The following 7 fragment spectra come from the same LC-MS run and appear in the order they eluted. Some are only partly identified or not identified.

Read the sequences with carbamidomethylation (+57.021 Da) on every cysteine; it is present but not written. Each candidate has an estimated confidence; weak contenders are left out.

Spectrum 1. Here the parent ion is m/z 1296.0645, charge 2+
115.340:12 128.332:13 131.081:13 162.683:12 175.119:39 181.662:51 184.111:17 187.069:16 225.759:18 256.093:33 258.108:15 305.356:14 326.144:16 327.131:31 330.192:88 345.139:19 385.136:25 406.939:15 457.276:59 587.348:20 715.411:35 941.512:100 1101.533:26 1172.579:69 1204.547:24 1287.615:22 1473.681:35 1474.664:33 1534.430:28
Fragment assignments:
m/z 175.119: y1 +R
m/z 587.348: y5
m/z 715.411: y6 +Q
m/z 941.512: y8 +PE
m/z 1101.533: y9 +C
m/z 1172.579: y10 +A
m/z 1287.615: y11 +D
m/z 1473.681: y13 +GE
m/z 258.108: b3 +AAD
m/z 345.139: b4 +S
m/z 327.131: b4-H2O
Peptide: AADSAESDAGELGEDACPEQALVER isolated at M+1
How sure: 90%
PTMs: only the fixed ones
Explained intensity: 46%

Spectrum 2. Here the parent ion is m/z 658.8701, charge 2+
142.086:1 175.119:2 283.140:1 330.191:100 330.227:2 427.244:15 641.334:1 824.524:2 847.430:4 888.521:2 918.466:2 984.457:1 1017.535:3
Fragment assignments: none made
Peptide: unassigned

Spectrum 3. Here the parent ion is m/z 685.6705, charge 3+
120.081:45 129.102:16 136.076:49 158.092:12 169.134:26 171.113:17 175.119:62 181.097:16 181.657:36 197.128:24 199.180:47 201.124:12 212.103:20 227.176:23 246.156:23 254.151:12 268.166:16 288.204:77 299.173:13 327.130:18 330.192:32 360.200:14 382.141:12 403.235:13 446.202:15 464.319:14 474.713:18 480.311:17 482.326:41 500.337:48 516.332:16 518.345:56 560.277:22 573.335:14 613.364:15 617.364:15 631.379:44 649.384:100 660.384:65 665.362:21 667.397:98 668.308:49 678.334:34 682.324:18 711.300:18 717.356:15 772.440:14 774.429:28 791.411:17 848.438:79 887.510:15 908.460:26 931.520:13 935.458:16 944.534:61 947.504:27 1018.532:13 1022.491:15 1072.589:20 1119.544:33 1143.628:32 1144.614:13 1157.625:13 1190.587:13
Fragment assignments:
m/z 175.119: y1 +R
m/z 360.200: y3 +AN
m/z 678.334: y5 +W(kyn)Q
m/z 791.411: y6 +L
m/z 848.438: y7 +G
m/z 947.504: y8 +V
m/z 1018.532: y9 +A
m/z 382.141: b3 +M(ox)SF
m/z 711.300: b6 +ITD
m/z 158.092: y1-NH3
m/z 120.081: imm(F)
Peptide: M(ox)SFITDPTGAAVGLW(kyn)QANR
How sure: 85%
PTMs: oxidation on M1 and oxidation to kynurenine on W15
Explained intensity: 18%

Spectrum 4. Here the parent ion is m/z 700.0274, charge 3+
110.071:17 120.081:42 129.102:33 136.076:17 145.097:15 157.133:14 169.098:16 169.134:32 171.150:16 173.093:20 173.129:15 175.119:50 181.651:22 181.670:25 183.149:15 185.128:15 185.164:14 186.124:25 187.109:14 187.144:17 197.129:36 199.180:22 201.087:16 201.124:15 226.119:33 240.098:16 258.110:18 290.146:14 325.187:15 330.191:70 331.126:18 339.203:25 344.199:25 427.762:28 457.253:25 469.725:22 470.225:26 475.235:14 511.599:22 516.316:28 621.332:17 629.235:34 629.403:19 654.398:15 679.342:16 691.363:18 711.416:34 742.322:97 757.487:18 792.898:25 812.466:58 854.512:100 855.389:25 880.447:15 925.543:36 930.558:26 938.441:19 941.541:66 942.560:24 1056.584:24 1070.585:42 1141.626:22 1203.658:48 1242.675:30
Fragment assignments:
m/z 175.119: y1 +R
m/z 290.146: y2 +D
m/z 516.316: y4 +LI
m/z 629.403: y5 +L
m/z 854.512: y7 +PQ
m/z 427.762: y7²⁺
m/z 941.541: y8 +S
m/z 1070.585: y9 +E
m/z 1141.626: y10 +A
m/z 1242.675: y11 +T
m/z 629.235: b6
m/z 742.322: b7 +I
m/z 938.441: b9-H2O
m/z 469.725: b9-H2O²⁺
m/z 339.203: int PQL
m/z 110.071: imm(H)
m/z 470.225: b9-H2O²⁺ isotope
Peptide: THGM(ox)DAILTAESPQLLIDR isolated at M+1
How sure: 98%
PTMs: oxidation on M4
Explained intensity: 37%

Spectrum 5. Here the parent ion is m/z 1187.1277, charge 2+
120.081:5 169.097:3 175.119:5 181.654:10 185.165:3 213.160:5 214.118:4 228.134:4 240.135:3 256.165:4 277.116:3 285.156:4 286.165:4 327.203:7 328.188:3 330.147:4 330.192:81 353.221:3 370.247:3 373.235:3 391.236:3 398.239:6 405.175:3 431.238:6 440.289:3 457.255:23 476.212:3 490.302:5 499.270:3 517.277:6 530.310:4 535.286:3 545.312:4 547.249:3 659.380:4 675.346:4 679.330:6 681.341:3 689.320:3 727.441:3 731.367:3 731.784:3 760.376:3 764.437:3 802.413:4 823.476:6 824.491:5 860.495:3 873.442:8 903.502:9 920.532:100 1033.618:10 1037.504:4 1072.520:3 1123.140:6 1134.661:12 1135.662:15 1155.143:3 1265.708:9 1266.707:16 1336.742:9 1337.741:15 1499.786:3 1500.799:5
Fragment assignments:
m/z 175.119: y1 +R
m/z 431.238: y4 +AAN
m/z 530.310: y5 +V
m/z 823.476: y8 +PPV
m/z 920.532: y9 +P
m/z 1033.618: y10 +L
m/z 1134.661: y11 +T
m/z 1265.708: y12 +M
m/z 1336.742: y13 +A
m/z 1499.786: y14 +Y
m/z 214.118: b3 +AAA
m/z 327.203: b4 +L
m/z 398.239: b5 +A
m/z 545.312: b6 +F
m/z 802.413: b8 +EQ
m/z 873.442: b9 +A
m/z 903.502: y9-NH3
m/z 370.247: a5
m/z 256.165: int AAL
m/z 277.116: int FE
m/z 391.236: int PPPV
m/z 405.175: int FEQ
m/z 476.212: int AFEQ
m/z 490.302: int PPPVV
m/z 120.081: imm(F)
m/z 1135.662: y11 isotope
m/z 1266.707: y12 isotope
m/z 1337.741: y13 isotope
m/z 1500.799: y14 isotope
Peptide: AAALAFEQAYAMTLPPPVVAANR isolated at M+1
How sure: 99%
PTMs: none
Explained intensity: 55%

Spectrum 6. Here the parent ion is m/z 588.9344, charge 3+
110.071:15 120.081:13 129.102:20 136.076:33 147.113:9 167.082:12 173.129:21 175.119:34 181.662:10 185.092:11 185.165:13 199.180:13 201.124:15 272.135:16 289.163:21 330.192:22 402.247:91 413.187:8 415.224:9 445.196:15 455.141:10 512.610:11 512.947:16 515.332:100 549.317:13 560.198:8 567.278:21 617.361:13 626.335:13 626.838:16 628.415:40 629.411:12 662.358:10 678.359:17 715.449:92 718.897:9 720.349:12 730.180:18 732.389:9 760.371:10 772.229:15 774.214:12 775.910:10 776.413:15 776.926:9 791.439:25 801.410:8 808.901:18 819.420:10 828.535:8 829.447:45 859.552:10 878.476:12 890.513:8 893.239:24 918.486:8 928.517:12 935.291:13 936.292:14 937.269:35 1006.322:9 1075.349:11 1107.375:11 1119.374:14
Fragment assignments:
m/z 175.119: y1 +R
m/z 289.163: y2 +N
m/z 402.247: y3 +L
m/z 515.332: y4 +I
m/z 628.415: y5 +L
m/z 715.449: y6 +S
m/z 828.535: y7 +L
m/z 937.269: b7
m/z 272.135: y2-NH3
m/z 1119.374: b9-H2O
m/z 173.129: int LS-CO
m/z 201.124: int LS
m/z 136.076: imm(Y)
Peptide: M(ox)PCTEDYLSLILNR, carrying an aluminium ion in place of three protons (+23.958 Da) at an undetermined site
How sure: 90%

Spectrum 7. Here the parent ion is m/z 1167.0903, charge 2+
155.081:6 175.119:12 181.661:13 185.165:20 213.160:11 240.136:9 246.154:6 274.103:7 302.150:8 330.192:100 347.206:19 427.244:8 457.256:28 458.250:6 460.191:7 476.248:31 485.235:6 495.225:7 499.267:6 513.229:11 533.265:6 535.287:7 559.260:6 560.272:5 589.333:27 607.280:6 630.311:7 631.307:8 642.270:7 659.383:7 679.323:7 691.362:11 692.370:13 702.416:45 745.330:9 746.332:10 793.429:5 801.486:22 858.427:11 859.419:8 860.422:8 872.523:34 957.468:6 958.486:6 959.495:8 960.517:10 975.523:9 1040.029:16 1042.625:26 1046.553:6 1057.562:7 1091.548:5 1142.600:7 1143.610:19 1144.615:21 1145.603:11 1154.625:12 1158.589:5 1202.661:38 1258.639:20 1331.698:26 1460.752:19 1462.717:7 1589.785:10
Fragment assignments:
m/z 175.119: y1 +R
m/z 246.154: y2 +A
m/z 347.206: y3 +T
m/z 476.248: y4 +E
m/z 589.333: y5 +I
m/z 702.416: y6 +L
m/z 801.486: y7 +V
m/z 872.523: y8 +A
m/z 1042.625: y10 +GL
m/z 1202.661: y11 +C
m/z 1331.698: y12 +E
m/z 1460.752: y13 +E
m/z 1589.785: y14 +E
m/z 213.160: b2 +IV
m/z 630.311: b7
m/z 185.165: a2
m/z 274.103: int TGD
m/z 460.191: int ECGL
Peptide: IVTGDGSLEEECGLAVLIETAR isolated at M+1
How sure: 99%
PTMs: only the fixed ones
Explained intensity: 41%

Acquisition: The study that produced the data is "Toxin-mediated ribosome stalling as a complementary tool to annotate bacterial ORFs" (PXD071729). Sample: Mycobacterium tuberculosis H37Rv. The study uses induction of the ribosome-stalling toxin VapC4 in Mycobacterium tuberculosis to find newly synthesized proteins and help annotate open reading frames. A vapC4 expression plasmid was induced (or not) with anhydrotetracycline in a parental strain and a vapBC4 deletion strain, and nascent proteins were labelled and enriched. Enzyme: trypsin. Data were collected on Orbitrap Eclipse.